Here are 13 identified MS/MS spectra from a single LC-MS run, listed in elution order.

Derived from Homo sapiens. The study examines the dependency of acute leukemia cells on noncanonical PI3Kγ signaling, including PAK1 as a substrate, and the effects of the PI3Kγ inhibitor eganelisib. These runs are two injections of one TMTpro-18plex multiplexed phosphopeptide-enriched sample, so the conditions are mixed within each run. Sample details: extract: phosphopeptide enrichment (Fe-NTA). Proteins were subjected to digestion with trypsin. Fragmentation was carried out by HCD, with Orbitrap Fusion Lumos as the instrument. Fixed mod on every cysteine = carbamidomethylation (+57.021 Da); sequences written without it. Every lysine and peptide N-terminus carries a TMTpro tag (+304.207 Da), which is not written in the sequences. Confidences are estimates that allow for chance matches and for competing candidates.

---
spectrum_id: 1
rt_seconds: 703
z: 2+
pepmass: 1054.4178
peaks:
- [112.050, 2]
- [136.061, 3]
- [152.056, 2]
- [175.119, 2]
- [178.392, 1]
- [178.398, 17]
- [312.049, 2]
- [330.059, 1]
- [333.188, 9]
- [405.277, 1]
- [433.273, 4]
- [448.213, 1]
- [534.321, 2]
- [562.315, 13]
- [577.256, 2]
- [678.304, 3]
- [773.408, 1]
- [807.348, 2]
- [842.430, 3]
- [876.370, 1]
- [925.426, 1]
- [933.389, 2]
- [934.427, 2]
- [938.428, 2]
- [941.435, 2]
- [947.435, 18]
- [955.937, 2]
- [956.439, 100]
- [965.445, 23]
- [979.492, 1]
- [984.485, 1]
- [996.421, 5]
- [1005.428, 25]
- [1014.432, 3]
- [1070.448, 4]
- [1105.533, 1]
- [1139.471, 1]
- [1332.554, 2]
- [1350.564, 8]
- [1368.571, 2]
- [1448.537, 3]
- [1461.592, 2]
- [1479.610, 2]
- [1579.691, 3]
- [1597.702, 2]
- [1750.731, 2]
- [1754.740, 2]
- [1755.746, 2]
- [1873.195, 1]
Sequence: QEPGGS(ph)HGS(ph)ETEDTGR (confident, 99%)
Mods: phosphorylation on S6 and phosphorylation on S9; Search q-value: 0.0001; Organism: Homo sapiens; Residues the ladder does not order: P3-G5, S6-S9, T14-G15
Matched peaks:
y1	175.119
y3	333.188
a1	405.277
b1	433.273
y4	448.213
a2	534.321
b2	562.315
y5	577.256
y6	678.304
b5	773.408
y7	807.348
b6-H3PO4	842.430
y8-H3PO4	876.370
y9-H3PO4	933.389
b7-H3PO4	979.492
p-H3PO4++	1005.428
y10-H3PO4	1070.448
b10-H3PO4	1332.554
y14-H3PO4	1448.537

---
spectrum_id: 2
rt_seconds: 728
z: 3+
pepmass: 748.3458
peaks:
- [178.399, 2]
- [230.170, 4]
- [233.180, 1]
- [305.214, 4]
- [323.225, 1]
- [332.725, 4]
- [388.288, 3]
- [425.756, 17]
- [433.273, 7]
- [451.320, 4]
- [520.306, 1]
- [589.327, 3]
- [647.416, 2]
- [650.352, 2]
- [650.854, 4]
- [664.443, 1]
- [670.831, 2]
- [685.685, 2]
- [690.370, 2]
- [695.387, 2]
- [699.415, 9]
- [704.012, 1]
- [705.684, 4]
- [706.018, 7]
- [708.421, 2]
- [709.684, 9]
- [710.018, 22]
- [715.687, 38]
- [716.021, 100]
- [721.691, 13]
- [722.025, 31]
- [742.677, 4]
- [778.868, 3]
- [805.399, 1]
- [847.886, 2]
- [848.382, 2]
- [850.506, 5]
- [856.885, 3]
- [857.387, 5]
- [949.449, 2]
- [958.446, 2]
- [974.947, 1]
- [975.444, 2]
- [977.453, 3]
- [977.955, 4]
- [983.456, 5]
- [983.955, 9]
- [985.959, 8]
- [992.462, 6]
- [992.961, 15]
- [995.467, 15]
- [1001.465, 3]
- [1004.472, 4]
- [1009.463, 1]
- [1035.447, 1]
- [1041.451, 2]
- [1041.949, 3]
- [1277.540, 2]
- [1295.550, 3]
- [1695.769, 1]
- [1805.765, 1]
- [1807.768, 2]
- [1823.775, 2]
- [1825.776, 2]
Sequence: QSS(ph)SEQCSDGEGRK (probable, 95%)
Mods: phosphorylation on S3; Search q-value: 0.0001; Organism: Homo sapiens; Residues the ladder does not order: S4-E5, Q6-D9, G10-E11, G12-R13
Matched peaks:
whole tag	305.214
y3++	332.725
y5++	425.756
b1	433.273
y1	451.320
b2	520.306
b3-H3PO4	589.327
y3-NH3	647.416
y3	664.443
y9++	670.831
p-H3PO4+++	715.687
p-NH3+++	742.677
y11++	778.868
b5-H3PO4	805.399
y5	850.506
b9-H3PO4	1295.550

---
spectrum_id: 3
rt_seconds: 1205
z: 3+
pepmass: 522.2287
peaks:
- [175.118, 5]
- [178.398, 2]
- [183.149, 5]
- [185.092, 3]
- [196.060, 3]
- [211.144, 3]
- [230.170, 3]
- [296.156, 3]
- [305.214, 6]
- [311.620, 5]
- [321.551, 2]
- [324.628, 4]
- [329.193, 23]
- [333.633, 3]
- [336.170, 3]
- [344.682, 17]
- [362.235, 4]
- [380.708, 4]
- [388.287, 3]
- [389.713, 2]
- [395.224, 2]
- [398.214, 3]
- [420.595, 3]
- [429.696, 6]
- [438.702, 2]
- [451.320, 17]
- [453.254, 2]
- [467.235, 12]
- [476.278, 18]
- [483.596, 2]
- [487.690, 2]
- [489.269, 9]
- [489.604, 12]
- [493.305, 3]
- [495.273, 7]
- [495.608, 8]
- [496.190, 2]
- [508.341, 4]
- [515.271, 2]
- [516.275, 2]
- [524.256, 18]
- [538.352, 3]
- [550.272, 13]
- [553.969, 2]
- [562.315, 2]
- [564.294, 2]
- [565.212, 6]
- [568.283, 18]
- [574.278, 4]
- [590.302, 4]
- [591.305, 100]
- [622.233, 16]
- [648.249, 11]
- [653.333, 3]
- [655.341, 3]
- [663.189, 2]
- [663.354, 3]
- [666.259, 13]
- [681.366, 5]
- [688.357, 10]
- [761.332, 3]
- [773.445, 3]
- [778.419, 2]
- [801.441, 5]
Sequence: GNDPLTS(ph)S(ph)PGR (confident, 99%)
Mods: phosphorylation on S7 and phosphorylation on S8; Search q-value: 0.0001; Organism: Homo sapiens; Residues the ladder does not order: P9-G10
Matched peaks:
y1	175.118
internal-PL-CO	183.149
internal-PL	211.144
whole tag	305.214
y3	329.193
y6-H3PO4++	333.633
b1	362.235
y4-H3PO4	398.214
y8-H3PO4++	438.702
b2	476.278
y8++	487.690
y4	496.190
y5-H3PO4	565.212
b3-NH3	574.278
b3	591.305
y5	663.189
y6-H3PO4	666.259
b4	688.357
a5	773.445
b5	801.441

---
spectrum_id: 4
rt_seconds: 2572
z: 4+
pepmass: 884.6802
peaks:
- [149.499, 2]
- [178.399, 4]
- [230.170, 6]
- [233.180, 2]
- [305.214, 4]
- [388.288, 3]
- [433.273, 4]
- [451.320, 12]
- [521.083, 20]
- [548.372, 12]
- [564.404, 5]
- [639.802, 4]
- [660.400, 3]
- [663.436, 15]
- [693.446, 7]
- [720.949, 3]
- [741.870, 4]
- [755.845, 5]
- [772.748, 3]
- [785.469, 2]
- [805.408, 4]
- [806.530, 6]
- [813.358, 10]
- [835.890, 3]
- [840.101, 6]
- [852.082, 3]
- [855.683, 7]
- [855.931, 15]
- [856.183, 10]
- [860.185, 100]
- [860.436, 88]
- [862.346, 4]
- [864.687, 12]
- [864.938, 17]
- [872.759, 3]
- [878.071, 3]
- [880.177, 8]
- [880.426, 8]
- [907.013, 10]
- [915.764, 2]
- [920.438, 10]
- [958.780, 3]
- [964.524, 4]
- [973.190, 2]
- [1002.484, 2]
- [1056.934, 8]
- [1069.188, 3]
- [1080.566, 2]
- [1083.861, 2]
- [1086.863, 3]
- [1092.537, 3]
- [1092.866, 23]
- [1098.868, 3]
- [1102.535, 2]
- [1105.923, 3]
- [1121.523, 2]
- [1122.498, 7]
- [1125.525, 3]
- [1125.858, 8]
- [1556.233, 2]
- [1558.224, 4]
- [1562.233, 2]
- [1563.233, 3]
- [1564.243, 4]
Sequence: QNGSNDSDRYS(ph)DNEEDSKIELK (confident, 99%)
Mods: phosphorylation on S11; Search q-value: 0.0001; Organism: Homo sapiens; Residues the ladder does not order: N2-N5, S7-D8, Y10-S11, N13-E14, S17-K18
Matched peaks:
whole tag	305.214
b1	433.273
y1	451.320
y2	564.404
b9++	639.802
y6++	663.436
y3	693.446
y7++	720.949
b11-H3PO4++	755.845
y8++	785.469
b5	805.408
y4	806.530
b12-H3PO4++	813.358
p-H3PO4++++	860.185
p-H3PO4++++ isotope	860.436
b12++	862.346
y16+++	872.759
p-H2O++++	880.177
p-NH3++++	880.426
y10++	907.013
b6	920.438
y11++	964.524
b16-H3PO4++	1056.934
y13-H3PO4++	1080.566
b16++	1105.923
b8	1122.498

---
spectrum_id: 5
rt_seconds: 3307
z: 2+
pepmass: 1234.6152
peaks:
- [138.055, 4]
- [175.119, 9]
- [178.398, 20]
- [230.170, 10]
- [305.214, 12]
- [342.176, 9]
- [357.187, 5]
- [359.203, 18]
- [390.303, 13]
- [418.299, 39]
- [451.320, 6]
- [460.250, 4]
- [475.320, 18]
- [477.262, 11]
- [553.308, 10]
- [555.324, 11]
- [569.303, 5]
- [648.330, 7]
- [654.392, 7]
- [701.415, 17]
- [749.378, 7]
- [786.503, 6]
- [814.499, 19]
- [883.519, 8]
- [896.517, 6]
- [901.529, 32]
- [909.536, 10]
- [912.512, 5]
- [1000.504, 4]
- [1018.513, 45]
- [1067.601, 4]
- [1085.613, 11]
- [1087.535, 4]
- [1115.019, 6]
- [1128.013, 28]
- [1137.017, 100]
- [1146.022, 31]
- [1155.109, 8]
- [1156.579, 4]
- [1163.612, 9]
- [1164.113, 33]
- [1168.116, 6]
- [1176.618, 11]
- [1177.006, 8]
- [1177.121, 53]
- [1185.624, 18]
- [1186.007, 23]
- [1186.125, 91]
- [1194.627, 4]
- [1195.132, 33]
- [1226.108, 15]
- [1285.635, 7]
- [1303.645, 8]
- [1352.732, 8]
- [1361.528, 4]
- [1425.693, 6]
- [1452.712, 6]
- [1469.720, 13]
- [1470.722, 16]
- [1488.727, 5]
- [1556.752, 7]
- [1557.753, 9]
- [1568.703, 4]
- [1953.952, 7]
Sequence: LGPELSPSPTS(ph)PTATSTTPSR (probable, 85%); or LGPELSPS(ph)PTSPTATSTTPSR (unlikely, 15%)
Too few site-determining ions to place the modification firmly.
Mods: phosphorylation on S11; Organism: Homo sapiens; Residues the ladder does not order: P3-E4, P7-S8, P9-S11, P12-A14, S16-T17, P19-S20
Matched peaks, taking the likeliest candidate:
y1	175.119
whole tag	305.214
y3-NH3	342.176
y3	359.203
a1	390.303
b1	418.299
y4	460.250
b2	475.320
y6	648.330
b4	701.415
y7	749.378
a5	786.503
b5	814.499
b6-H2O	883.519
b6	901.529
y10-H2O	1000.504
y10	1018.513
b8-H2O	1067.601
b8	1085.613
y11-H3PO4	1087.535
p-H3PO4++	1185.624
p-NH3++	1226.108
y13-H3PO4	1285.635
b11-H3PO4	1352.732
y15-H3PO4	1469.720
y15-H3PO4 isotope	1470.722
y16-H3PO4	1556.752
y16-H3PO4 isotope	1557.753

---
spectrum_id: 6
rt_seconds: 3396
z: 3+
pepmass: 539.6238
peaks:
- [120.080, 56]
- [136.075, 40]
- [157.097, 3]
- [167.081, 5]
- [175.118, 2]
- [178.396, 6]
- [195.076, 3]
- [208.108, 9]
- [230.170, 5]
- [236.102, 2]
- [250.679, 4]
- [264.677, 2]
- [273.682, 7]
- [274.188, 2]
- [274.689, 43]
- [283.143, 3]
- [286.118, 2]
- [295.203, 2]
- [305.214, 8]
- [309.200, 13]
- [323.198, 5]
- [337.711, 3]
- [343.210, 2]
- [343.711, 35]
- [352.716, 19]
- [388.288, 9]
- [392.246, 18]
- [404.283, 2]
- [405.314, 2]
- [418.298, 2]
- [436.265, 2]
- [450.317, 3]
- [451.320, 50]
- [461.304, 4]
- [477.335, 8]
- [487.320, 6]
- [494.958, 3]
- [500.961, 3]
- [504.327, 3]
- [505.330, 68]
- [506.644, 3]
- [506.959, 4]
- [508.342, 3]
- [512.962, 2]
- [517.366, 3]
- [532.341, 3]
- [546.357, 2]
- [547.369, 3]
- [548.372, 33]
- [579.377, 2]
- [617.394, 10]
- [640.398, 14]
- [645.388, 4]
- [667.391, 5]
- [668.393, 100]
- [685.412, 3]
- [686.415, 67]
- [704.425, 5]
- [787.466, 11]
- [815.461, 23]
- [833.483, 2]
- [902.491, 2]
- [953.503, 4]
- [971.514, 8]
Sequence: SIYFSS(ph)PK (confident, 99%)
Mods: phosphorylation on S6; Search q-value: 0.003; Organism: Homo sapiens; Residues the ladder does not order: none
Matched peaks:
imm F	120.080
imm Y	136.075
y2++	274.689
whole tag	305.214
y3-H3PO4++	309.200
y4-H3PO4++	352.716
b1	392.246
y1	451.320
a2	477.335
b2-H2O	487.320
b2	505.330
y2	548.372
y3-H3PO4	617.394
a3	640.398
b3	668.393
y4-H3PO4	704.425
a4	787.466
b4	815.461
b5	902.491
b6-H3PO4	971.514

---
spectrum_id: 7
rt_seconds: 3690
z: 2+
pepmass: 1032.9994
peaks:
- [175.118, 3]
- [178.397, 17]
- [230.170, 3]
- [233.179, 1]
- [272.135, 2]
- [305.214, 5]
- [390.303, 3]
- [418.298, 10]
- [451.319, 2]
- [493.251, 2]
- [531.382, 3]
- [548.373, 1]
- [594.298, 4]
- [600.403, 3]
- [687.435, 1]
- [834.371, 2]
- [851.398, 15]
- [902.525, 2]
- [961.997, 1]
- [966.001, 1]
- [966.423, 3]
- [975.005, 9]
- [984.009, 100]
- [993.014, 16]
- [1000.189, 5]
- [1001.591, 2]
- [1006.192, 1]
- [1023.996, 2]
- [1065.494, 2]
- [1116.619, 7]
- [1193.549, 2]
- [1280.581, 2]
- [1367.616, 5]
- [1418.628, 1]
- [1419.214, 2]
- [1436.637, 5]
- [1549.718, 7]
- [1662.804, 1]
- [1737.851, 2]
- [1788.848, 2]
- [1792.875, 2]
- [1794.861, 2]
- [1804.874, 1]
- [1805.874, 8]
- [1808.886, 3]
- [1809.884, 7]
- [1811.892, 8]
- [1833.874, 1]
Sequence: LIS(ph)SSQVDQETGFNR (confident, 98%)
Mods: phosphorylation on S3; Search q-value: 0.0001; Organism: Homo sapiens; Residues the ladder does not order: Q9-E10, G12-N14
Matched peaks:
y1	175.118
y2-NH3	272.135
whole tag	305.214
a1	390.303
b1	418.298
y4	493.251
b2	531.382
y5	594.298
b3-H3PO4	600.403
b4-H3PO4	687.435
y7-NH3	834.371
y7	851.398
b6-H3PO4	902.525
y8	966.423
p-H3PO4++	984.009
b7-H3PO4	1001.591
p-H2O++	1023.996
y9	1065.494
b8-H3PO4	1116.619
y10	1193.549
y11	1280.581
y12	1367.616
y13-H3PO4	1436.637
y14-H3PO4	1549.718

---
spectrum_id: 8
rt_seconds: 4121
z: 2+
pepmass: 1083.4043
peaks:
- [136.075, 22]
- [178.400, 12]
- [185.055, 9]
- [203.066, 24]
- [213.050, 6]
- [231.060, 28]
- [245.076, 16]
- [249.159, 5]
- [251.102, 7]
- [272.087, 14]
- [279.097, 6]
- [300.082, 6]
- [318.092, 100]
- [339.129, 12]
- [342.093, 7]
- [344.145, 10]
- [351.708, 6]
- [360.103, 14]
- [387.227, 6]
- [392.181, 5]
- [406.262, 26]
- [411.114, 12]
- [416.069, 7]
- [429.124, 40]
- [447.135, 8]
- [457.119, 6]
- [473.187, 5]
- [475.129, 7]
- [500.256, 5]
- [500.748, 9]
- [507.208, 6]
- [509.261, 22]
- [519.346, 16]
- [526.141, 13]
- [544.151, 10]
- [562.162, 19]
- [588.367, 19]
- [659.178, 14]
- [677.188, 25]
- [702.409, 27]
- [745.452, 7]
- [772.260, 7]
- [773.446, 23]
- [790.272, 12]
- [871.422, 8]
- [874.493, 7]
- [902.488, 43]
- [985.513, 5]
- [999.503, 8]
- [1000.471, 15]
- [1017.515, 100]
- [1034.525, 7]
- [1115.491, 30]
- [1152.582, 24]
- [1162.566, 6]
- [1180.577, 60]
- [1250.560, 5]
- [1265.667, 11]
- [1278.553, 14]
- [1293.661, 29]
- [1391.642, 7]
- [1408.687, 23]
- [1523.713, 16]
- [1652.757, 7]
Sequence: TLS(ph)NAEDYLDDEDS(ph)D (confident, 99%)
Mods: phosphorylation on S3 and phosphorylation on S14; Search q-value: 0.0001; Organism: Homo sapiens; Residues the ladder does not order: S3-A5, D10-E12, D13-D15
Matched peaks:
imm Y	136.075
y2-H3PO4	203.066
internal-DD	231.060
internal-ED	245.076
internal-DY-CO	251.102
internal-DY	279.097
y3-H3PO4	318.092
internal-DDE-H2O	342.093
internal-LDD	344.145
internal-DDE	360.103
internal-DYL	392.181
b1	406.262
y3	416.069
y4-H3PO4	447.135
internal-LDDE	473.187
internal-DDED	475.129
internal-DYLD	507.208
b2	519.346
y5-H3PO4	562.162
b3-H3PO4	588.367
y6-H3PO4	677.188
b4-H3PO4	702.409
b5-H3PO4	773.446
y7-H3PO4	790.272
b5	871.422
b6-H3PO4	902.488
b6	1000.471
b7-H3PO4	1017.515
b7	1115.491
b8-H3PO4	1180.577
a8	1250.560
b8	1278.553
b9-H3PO4	1293.661
b9	1391.642
b10-H3PO4	1408.687
b11-H3PO4	1523.713
b12-H3PO4	1652.757

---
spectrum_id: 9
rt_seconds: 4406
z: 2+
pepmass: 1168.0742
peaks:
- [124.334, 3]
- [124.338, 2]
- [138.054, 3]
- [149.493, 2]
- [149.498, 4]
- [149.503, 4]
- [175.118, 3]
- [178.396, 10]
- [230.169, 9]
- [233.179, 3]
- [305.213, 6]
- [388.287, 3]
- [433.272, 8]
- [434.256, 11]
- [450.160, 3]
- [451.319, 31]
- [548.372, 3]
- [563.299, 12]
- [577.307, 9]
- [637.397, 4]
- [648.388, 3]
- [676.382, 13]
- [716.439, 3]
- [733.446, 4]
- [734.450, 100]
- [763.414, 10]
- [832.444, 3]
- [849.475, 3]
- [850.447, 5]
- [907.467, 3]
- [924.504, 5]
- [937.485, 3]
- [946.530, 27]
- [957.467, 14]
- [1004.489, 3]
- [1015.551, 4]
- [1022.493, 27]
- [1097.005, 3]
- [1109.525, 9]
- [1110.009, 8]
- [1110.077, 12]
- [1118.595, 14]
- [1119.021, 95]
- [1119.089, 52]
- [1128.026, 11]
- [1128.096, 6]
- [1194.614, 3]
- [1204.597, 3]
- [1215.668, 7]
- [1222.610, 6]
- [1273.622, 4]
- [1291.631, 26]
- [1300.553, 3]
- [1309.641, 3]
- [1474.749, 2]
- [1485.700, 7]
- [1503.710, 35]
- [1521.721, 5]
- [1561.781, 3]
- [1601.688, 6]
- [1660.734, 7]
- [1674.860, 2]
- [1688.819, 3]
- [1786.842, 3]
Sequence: EELSSGDSLS(ph)PDPWK (confident, 99%)
Mods: phosphorylation on S10; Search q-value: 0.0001; Organism: Homo sapiens; Residues the ladder does not order: none
Matched peaks:
whole tag	305.213
b1	434.256
y1	451.319
b2	563.299
y2	637.397
a3	648.388
b3	676.382
y3-H2O	716.439
y3	734.450
b4	763.414
y4	849.475
b5	850.447
b6	907.467
y5	946.530
b7-H2O	1004.489
y6-H3PO4	1015.551
b7	1022.493
b8	1109.525
p-H3PO4++	1119.089
a9	1194.614
b9-H2O	1204.597
y8-H3PO4	1215.668
b9	1222.610
b10-H3PO4	1291.631
y11-H3PO4	1474.749
y10	1485.700
b12-H3PO4	1503.710
y12-H3PO4	1561.781
b12	1601.688
y13-H3PO4	1674.860
b14-H3PO4	1786.842

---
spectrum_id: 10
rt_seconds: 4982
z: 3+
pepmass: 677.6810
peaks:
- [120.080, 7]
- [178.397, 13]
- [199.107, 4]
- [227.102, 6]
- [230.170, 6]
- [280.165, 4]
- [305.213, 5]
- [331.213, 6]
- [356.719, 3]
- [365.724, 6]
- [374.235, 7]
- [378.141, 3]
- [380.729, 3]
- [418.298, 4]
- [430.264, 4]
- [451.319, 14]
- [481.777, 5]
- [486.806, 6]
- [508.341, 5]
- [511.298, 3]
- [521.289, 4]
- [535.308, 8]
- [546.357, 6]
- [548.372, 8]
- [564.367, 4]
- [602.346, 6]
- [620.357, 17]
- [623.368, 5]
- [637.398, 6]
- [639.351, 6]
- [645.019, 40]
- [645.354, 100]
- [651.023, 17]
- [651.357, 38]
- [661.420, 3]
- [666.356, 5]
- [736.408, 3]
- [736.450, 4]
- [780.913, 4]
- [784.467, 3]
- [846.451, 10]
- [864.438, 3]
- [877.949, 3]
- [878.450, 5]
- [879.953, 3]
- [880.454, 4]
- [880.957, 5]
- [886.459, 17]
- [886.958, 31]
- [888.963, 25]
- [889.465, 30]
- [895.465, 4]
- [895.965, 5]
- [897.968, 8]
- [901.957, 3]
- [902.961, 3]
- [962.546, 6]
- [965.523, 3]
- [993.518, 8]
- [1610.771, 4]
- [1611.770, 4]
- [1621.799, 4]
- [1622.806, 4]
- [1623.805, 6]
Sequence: S(ph)VEFDREFWK (confident, 99%)
Mods: phosphorylation on S1; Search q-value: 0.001; Organism: Homo sapiens; Residues the ladder does not order: S1-E3, F4-D5, R6-E7
Matched peaks:
imm F	120.080
whole tag	305.213
y1	451.319
y5++	535.308
b3-H3PO4	602.346
y2	637.398
p-H3PO4+++	645.019
y7++	666.356
y3	784.467
b5-H3PO4	864.438

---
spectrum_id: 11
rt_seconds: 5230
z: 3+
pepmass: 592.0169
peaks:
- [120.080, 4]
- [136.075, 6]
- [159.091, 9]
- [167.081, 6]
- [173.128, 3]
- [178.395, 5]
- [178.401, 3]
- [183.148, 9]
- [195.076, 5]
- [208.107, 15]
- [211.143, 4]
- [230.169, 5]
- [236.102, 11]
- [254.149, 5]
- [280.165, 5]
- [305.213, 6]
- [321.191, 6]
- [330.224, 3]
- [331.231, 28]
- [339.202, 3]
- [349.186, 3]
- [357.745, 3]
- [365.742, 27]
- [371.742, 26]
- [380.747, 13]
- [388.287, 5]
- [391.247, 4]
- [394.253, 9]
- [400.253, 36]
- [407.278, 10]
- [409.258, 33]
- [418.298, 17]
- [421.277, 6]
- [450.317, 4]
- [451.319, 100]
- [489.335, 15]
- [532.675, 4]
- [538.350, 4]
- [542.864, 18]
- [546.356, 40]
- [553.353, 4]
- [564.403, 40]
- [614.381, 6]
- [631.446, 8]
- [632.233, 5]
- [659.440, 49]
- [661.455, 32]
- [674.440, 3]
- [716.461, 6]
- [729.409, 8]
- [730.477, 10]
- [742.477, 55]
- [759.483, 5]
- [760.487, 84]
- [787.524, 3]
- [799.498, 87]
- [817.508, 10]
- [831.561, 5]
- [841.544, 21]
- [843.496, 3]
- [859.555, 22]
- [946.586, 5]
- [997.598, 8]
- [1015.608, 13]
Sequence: LAGLTVSS(ph)PLK (confident, 99%)
Mods: phosphorylation on S8; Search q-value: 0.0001; Organism: Homo sapiens; Residues the ladder does not order: none
Matched peaks:
internal-PL-CO	183.148
internal-PL	211.143
whole tag	305.213
y3++	331.231
y4-H3PO4++	365.742
y5-H3PO4++	409.258
b1	418.298
y1	451.319
b2	489.335
b3	546.356
y2	564.403
a4	631.446
b4	659.440
y3	661.455
y4-H3PO4	730.477
b5-H2O	742.477
b5	760.487
y5-H3PO4	817.508
a6	831.561
b6-H2O	841.544
b6	859.555
b7	946.586
b8-H3PO4	1015.608

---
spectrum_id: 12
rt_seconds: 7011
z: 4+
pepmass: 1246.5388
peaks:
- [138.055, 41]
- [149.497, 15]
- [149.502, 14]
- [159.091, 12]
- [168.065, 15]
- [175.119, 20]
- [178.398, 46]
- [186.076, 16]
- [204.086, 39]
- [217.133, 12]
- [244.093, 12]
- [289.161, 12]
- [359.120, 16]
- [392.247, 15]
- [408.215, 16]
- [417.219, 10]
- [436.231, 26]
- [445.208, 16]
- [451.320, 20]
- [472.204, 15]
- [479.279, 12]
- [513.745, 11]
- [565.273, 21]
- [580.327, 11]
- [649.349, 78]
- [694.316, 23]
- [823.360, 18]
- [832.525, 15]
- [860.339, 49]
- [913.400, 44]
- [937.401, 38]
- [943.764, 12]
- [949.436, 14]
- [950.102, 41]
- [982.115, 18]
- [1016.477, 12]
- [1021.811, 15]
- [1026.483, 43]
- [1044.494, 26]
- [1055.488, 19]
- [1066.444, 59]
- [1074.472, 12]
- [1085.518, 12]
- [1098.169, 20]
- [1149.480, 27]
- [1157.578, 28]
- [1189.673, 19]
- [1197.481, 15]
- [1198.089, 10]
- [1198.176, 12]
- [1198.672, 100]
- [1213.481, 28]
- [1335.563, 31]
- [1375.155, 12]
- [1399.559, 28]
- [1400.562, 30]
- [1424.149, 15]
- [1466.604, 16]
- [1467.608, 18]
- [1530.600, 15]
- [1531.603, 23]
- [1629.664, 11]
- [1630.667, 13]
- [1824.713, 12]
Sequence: SSTS(ph)PSIINEDVIINGHSHEDDNPFAEYMWM(ox)ENEEEFNR (probable, 85%)
Mods: phosphorylation on S4 and oxidation on M31; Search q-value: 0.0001; Organism: Homo sapiens; Residues the ladder does not order: S4-I7, N9-N23, P24-Y28
Matched peaks:
imm W	159.091
y1	175.119
y2	289.161
internal-NED	359.120
b1	392.247
y3	436.231
internal-PFAE	445.208
internal-INED	472.204
b2	479.279
y4	565.273
b3	580.327
b4-H3PO4	649.349
y5	694.316
y6	823.360
b6-H2O	913.400
y7	937.401
b23+++	949.436
b7-H2O	1026.483
b7	1044.494
y8	1066.444
y9-CH4SO	1149.480
b8	1157.578
y9	1213.481
y10-CH4SO	1335.563
y10	1399.559
y10 isotope	1400.562
y11-CH4SO	1466.604
y11-CH4SO isotope	1467.608
y11	1530.600
y11 isotope	1531.603
y12-CH4SO	1629.664
y12-CH4SO isotope	1630.667

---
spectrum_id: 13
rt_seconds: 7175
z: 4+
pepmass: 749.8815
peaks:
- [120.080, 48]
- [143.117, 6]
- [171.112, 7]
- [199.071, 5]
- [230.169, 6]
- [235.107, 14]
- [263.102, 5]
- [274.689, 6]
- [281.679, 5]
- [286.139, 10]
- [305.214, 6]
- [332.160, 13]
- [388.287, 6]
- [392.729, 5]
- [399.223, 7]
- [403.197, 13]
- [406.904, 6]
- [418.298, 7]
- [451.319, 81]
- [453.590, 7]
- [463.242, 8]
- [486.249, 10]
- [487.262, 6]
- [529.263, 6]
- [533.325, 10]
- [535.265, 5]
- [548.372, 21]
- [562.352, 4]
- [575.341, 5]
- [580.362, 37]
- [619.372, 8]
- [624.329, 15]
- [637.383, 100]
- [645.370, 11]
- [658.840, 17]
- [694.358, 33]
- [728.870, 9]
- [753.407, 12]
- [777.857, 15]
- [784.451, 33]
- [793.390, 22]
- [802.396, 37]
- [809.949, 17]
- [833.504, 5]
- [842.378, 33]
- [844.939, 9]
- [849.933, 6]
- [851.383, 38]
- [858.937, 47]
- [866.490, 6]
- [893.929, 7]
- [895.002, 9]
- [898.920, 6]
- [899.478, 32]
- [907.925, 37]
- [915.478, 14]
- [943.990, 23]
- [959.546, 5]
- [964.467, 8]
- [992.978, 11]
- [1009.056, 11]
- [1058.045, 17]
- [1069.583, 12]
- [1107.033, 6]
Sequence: IDS(ph)KDS(ph)ASELLGLDFGEK (confident, 98%)
Mods: phosphorylation on S3 and phosphorylation on S6; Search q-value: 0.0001; Organism: Homo sapiens; Residues the ladder does not order: S3-D5, S6-E9
Matched peaks:
imm F	120.080
internal-LG-CO	143.117
internal-LG	171.112
internal-DF-CO	235.107
internal-DF	263.102
y2-H2O++	281.679
internal-GLD	286.139
whole tag	305.214
y4++	392.729
internal-LGLD	399.223
b1	418.298
y1	451.319
b2	533.325
y2-H2O	562.352
b5-H3PO4++	575.341
y2	580.362
y3-H2O	619.372
b5++	624.329
y3	637.383
b6-H3PO4++	658.840
b7-H3PO4++	694.358
b8-H2O++	777.857
y4	784.451
b9-H3PO4++	802.396
b9-H2O++	842.378
b9++	851.383
b10-H3PO4++	858.937
b10-H2O++	898.920
y5	899.478
b10++	907.925
b11-H3PO4++	915.478
b12-H3PO4++	943.990
b11++	964.467
b12++	992.978
b14-H3PO4++	1058.045
y7	1069.583
b14++	1107.033